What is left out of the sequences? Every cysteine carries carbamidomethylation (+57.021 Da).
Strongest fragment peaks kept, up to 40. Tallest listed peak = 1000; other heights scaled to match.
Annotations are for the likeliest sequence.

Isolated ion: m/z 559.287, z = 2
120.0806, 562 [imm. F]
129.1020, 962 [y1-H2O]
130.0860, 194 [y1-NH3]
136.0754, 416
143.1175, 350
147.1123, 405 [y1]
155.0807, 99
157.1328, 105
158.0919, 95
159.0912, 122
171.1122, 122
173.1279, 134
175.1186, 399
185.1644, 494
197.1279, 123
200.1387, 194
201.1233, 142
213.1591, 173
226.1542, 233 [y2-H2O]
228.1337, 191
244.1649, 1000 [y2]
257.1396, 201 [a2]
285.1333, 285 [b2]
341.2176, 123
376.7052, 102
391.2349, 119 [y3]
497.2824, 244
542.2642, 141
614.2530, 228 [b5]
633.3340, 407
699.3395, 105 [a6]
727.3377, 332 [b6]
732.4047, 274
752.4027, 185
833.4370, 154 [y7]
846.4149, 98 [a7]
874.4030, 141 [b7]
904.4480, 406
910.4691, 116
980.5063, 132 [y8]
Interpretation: HFEEALFPK
How sure: 99%
Theoretical neutral mass: 1116.5604 Da
Share of listed intensity explained: 50%
Bond coverage: 6 of 8
Order not shown by the fragments: E3-A5

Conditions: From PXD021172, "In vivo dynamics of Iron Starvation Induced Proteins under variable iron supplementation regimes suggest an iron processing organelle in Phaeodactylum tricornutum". Sample source (organism): Phaeodactylum tricornutum. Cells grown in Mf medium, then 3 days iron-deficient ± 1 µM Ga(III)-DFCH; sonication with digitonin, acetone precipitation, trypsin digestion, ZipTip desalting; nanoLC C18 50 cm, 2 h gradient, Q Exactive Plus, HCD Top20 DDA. Sample conditions: material: cells. Proteolytic enzyme: trypsin. Spectra were acquired on Q Exactive Plus.